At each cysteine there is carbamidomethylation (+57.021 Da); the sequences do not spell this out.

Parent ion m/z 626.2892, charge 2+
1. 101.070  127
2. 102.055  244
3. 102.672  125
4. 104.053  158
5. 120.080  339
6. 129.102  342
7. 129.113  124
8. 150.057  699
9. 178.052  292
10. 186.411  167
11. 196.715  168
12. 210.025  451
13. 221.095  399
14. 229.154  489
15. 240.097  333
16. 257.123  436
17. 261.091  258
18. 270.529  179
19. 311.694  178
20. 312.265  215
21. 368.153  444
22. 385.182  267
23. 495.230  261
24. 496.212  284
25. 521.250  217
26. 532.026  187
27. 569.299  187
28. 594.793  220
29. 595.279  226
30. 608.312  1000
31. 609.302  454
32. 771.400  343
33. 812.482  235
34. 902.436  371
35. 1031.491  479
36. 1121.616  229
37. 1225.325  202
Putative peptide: KQNATDIMEAM
Posterior probability: 90%
Mods: none | Chemical formula: C50H86N14O19S2 | Calculated monoisotopic mass: 1250.5635 Da | Matched intensity: 25% | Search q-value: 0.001 | From protein: A-kinase anchor protein 4 (AKAP4, Q5JQC9) | Location: 416-426 | Protein's organism: Homo sapiens | Order not fixed by the main ion series: K1-I7
Assignments:
imm Q	101.070
imm E	102.055
imm M	104.053
y1	150.057
y2	221.095
b7	771.400
b8	902.436
b9	1031.491

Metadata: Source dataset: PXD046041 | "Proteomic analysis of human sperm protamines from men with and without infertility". Sample origin: Homo sapiens. Experimental condition: material: sperm; extract: acid-extracted protamines, gel bands of protamine 1 and 2. Proteolysis was carried out with chymotrypsin. Instrument used: Orbitrap Fusion Lumos.